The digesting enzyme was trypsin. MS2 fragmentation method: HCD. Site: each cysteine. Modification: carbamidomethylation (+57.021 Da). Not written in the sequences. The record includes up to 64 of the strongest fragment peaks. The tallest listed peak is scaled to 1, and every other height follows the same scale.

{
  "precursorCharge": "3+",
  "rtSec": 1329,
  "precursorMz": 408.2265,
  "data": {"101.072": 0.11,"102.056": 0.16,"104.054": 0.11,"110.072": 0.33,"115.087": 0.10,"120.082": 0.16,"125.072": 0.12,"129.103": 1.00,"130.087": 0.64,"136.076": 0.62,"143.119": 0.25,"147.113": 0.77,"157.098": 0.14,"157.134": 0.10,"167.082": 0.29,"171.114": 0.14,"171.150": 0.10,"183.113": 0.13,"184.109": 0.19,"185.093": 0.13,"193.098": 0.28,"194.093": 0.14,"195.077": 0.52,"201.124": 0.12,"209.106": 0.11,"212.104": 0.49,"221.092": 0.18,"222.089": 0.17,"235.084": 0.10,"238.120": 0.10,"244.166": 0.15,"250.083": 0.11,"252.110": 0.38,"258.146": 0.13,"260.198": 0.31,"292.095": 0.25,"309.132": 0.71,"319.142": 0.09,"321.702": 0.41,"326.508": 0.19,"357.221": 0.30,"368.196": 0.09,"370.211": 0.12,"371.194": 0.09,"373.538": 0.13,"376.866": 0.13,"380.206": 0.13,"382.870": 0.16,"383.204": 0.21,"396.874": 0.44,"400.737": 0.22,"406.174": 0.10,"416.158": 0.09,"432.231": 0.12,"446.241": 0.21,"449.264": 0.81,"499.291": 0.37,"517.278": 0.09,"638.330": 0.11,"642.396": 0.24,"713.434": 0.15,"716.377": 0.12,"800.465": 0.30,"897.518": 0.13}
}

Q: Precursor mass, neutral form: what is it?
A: The m/z less the proton mass (1.00728), all multiplied by 3, is 1221.658 Da.

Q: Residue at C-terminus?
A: K, that is, lysine.

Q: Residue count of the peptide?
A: 11 residues long.

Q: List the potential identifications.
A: NPNPSAPRELK (confident)

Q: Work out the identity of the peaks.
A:
m/z 129.103: y1-H2O
m/z 449.264: y8(2+)
m/z 147.113: y1
m/z 130.087: y1-NH3
m/z 195.077: b2-NH3
m/z 212.104: b2
m/z 321.702: y5(2+)
m/z 260.198: y2
m/z 357.221: y6(2+)
m/z 800.465: y7
m/z 642.396: y5
m/z 400.737: y7(2+)
m/z 383.204: int(PRE)
m/z 184.109: a2
m/z 102.056: Imm-E
m/z 713.434: y6
m/z 194.093: b2-H2O
m/z 897.518: y8
m/z 370.211: y10(3+)
m/z 638.330: int(PSAPRE)
m/z 406.174: b4-NH3